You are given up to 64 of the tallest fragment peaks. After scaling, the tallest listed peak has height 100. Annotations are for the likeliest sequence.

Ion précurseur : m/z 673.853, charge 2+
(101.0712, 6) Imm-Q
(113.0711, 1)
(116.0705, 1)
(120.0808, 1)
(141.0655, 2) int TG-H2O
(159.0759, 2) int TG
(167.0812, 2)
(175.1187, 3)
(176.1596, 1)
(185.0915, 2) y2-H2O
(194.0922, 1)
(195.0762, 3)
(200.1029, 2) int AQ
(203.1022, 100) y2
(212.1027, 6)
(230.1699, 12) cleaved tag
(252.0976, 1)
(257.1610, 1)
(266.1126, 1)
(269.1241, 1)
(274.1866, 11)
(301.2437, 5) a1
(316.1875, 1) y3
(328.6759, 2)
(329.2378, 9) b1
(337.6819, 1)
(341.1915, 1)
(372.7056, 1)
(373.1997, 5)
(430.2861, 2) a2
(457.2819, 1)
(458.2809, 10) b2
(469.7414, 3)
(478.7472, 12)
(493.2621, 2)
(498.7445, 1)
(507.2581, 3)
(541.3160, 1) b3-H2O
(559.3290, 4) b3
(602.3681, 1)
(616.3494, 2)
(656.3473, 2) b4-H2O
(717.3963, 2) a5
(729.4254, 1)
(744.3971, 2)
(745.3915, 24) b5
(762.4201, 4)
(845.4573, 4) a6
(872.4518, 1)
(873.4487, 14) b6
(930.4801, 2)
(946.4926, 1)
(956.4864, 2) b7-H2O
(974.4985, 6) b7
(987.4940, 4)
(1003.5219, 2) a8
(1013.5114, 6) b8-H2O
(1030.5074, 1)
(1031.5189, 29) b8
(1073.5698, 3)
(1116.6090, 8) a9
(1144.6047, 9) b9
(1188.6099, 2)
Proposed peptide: [TMT6plex]-VETDAQTGLPS
Probability: 0.99
Other possibilities: none close
PTMs: a TMT 6/10/11-plex tag on the N-terminus
Elemental formula: C54[13C]4H96N13[15N]O22
Cleavages seen: 8 of 10
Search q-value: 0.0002
Measured neutral mass: 1345.691 Da
Residues whose order the peaks leave open: D4-A5, P10-S11

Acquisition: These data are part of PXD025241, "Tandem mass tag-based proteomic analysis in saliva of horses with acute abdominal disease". Species of origin: Equus caballus. Protease for the digest: trypsin. For these measurements the instrument was Q Exactive Plus.